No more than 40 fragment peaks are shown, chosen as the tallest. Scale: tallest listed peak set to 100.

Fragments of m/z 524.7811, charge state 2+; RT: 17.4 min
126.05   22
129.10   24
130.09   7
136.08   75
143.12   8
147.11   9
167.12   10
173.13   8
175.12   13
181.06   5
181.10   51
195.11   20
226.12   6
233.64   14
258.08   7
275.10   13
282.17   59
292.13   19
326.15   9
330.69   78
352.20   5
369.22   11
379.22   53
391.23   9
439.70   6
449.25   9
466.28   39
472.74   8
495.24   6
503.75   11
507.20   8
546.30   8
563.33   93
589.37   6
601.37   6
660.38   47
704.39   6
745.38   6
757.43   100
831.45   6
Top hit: YQPPPPPPR
Posterior probability: 0.99
Calculated mass: 1047.5502 Da
Mass error: -2.4 ppm
Explained intensity: 75%
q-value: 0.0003
Source protein: Genetic suppressor element 1 (GSE1, Q14687)
Taxon: Homo sapiens
Residues the ladder does not order: Y1-Q2
Ion assignments:
126.05   22 "unassigned"
129.10   24 "unassigned"
130.09   7 "unassigned"
136.08   75 "immonium Y"
143.12   8 "unassigned"
147.11   9 "unassigned"
167.12   10 "int PP-CO"
173.13   8 "unassigned"
175.12   13 "y1"
181.06   5 "unassigned"
181.10   51 "unassigned"
195.11   20 "int PP"
226.12   6 "int QP"
233.64   14 "y4 2+"
258.08   7 "unassigned"
275.10   13 "b2-NH3"
282.17   59 "y5 2+"
292.13   19 "b2"
326.15   9 "unassigned"
330.69   78 "y6 2+"
352.20   5 "y3-NH3"
369.22   11 "y3"
379.22   53 "y7 2+"
391.23   9 "unassigned"
439.70   6 "unassigned"
449.25   9 "y4-NH3"
466.28   39 "y4"
472.74   8 "unassigned"
495.24   6 "unassigned"
503.75   11 "unassigned"
507.20   8 "unassigned"
546.30   8 "y5-NH3"
563.33   93 "y5"
589.37   6 "unassigned"
601.37   6 "unassigned"
660.38   47 "y6"
704.39   6 "unassigned"
745.38   6 "unassigned"
757.43   100 "y7"
831.45   6 "unassigned"

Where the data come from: The sample analysed here came from Homo sapiens. The sample: strain: Flp-In 293 T-REx; material: cells; genotype: BirA*-GR3KR SUMOylation-deficient glucocorticoid receptor (K277,293,703R), tetracycline-inducible; treatment: dexamethasone; time: 6 h; extract: Strep-Tactin biotin pull-down. Digestion protease: trypsin. Instrument: LTQ Orbitrap Elite, HCD.